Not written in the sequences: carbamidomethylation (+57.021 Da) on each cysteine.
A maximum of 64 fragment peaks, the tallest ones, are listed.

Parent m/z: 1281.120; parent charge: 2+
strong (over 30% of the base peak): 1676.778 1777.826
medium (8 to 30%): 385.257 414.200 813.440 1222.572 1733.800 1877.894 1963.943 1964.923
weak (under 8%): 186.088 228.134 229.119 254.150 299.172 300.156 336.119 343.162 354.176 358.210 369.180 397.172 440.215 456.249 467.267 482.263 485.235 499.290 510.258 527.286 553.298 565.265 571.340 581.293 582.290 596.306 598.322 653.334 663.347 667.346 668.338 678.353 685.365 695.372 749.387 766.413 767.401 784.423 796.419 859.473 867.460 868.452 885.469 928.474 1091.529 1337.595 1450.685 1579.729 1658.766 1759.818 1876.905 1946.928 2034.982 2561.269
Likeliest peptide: ANLDLASVTPELDMYDQNWPIR, 0.98
PTMs: none
Chemical formula: C113H173N29O37S
Explained intensity: 80%
Bond coverage: 17 of 21
Residues whose order the peaks leave open: A1-N2, Q17-N18, P20-R22
Labelled peaks:
385.26: y3
571.34: y4
813.44: y6
928.47: y7
1091.53: y8
1222.57: y9
1337.60: y10
1450.69: y11
1579.73: y12
1676.78: y13
1777.83: y14
1876.91: y15
1963.94: y16
2034.98: y17
186.09: b2
299.17: b3
414.20: b4
527.29: b5
598.32: b6
784.42: b8
885.47: b9
796.42: y6-NH3
1658.77: y13-H2O
1759.82: y14-H2O
397.17: b4-NH3
510.26: b5-NH3
581.29: b6-NH3
667.35: b7-H2O
766.41: b8-H2O
767.40: b8-NH3
867.46: b9-H2O
868.45: b9-NH3
499.29: a5
228.13: int NL
229.12: int LD
300.16: int DLA
343.16: int NLD
456.25: int NLDL
1877.89: y15 M+1

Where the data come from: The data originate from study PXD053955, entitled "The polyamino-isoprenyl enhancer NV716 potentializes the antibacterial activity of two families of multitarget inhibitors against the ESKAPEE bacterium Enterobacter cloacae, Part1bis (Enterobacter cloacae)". Species sampled: Enterobacter cloacae. Proteins were digested with trypsin. Instrument = Q Exactive Plus. The software merged each recognised isotope cluster into one peak at charge 1.